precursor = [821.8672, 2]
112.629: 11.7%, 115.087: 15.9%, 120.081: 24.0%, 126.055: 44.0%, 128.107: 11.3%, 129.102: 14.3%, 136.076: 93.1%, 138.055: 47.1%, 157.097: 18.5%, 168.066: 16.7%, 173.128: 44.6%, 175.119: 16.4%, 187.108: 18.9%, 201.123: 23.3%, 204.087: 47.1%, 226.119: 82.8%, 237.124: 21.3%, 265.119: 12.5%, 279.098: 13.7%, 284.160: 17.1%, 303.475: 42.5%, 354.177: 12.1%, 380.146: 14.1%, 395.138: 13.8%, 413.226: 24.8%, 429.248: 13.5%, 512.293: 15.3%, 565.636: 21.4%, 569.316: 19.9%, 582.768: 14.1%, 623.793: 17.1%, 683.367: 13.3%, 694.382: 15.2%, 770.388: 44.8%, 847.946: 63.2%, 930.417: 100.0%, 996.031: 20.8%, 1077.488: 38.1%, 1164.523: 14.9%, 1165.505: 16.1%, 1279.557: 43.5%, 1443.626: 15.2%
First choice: VTYDSFC(+57.02)SNGVTHR (almost certain)
PTMs: carbamidomethylation on C7
Mass error: -0.4 ppm
Intensity explained: 54%
Bond coverage: 11 of 13
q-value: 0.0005
Protein match: Integrin beta-2 (ITGB2, P05107)
Observed mass: 1641.720 Da
Order taken from the database: V1-T2, T12-H13
Fragment ions: 930.417 (y8), 136.076 (Y immonium), 770.388 (y7), 173.128 (a2), 1279.557 (y11), 1077.488 (y9), 413.226 (y3), 120.081 (F immonium), 201.123 (b2), 237.124 (internal TY-CO), 569.316 (y5), 157.097 (internal GV), 175.119 (y1), 512.293 (y4), 1164.523 (y10), 129.102 (internal GV-CO), 380.146 (internal TYD), 582.768 (y10++), 395.138 (internal SFC(+57.02)), 279.098 (internal YD), 683.367 (y6), 265.119 (internal TY)

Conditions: Biological source: Homo sapiens. Experimental condition: material: sputum. Protease: trypsin. These spectra were measured on Q Exactive HF.